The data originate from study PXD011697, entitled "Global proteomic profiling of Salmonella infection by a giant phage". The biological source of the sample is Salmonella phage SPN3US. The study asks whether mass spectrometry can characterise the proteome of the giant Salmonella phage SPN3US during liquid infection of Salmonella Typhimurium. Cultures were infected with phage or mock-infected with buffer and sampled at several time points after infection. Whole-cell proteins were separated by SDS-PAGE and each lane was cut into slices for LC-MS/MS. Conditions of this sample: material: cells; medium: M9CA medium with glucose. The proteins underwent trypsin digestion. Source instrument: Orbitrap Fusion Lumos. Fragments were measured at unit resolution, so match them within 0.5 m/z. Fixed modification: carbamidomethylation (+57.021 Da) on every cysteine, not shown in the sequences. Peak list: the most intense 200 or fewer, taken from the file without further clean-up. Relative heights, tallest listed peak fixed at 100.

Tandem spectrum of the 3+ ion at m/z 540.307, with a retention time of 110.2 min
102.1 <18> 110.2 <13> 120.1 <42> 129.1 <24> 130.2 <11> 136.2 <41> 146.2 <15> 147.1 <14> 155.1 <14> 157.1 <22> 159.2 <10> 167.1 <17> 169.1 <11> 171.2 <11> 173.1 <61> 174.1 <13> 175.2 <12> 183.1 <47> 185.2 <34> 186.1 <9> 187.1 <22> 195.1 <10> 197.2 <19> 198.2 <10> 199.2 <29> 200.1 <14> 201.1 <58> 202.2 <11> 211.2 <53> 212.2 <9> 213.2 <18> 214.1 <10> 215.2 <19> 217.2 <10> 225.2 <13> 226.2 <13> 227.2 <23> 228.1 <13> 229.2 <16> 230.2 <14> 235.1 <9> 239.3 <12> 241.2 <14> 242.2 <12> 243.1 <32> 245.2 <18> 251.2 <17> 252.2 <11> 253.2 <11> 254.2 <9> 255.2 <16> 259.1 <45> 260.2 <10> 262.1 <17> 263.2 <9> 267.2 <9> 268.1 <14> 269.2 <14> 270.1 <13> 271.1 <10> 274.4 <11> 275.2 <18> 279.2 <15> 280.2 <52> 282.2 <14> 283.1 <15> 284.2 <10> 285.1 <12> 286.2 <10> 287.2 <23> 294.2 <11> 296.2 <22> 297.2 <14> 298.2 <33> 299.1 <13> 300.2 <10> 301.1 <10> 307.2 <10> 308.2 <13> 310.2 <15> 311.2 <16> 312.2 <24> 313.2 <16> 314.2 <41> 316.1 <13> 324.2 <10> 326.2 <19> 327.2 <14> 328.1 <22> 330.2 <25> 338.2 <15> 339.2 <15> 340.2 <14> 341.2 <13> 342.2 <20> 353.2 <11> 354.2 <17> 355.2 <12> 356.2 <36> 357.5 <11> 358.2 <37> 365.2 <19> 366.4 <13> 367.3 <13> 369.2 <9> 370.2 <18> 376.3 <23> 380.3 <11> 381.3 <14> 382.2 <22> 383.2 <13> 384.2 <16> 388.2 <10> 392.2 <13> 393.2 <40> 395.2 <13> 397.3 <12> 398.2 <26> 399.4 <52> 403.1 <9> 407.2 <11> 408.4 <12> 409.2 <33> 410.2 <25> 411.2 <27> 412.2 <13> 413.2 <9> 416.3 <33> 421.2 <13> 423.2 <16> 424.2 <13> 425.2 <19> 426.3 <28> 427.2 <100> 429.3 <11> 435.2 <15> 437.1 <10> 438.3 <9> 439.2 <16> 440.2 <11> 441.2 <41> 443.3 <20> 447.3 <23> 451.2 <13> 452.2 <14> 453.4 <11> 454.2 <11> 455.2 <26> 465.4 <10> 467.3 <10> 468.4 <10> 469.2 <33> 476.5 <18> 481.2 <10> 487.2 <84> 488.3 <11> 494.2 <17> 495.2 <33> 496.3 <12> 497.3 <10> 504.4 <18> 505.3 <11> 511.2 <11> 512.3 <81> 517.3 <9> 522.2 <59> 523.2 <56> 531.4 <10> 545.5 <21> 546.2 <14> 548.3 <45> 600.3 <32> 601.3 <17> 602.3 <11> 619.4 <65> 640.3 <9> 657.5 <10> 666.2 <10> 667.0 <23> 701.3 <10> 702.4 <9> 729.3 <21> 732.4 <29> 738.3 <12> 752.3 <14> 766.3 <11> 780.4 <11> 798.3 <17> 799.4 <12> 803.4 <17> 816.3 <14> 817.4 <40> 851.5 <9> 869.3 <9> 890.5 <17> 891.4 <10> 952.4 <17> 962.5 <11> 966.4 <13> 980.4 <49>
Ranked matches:
- [Delta:H(2)C(2)]-IFEALESALATATKK (prob. 85%)
- none of these (prob. 15%)
Calculated mass: 1617.8978 Da | Explained intensity: 15% | Bond coverage: 12 of 14 | Neutral mass: 1617.899 Da | Order not fixed by the main ion series: I1-F2
Fragment matches: 275.2 (y2), 376.3 (y3), 447.3 (y4), 548.3 (y5), 619.4 (y6), 732.4 (y7), 803.4 (y8), 890.5 (y9), 287.2 (b2), 416.3 (b3), 487.2 (b4), 600.3 (b5), 729.3 (b6), 816.3 (b7), 409.2 (b7(2+)), 259.1 (a2), 120.1 (immonium F), 488.3 (b4 isotope), 891.4 (y9 isotope)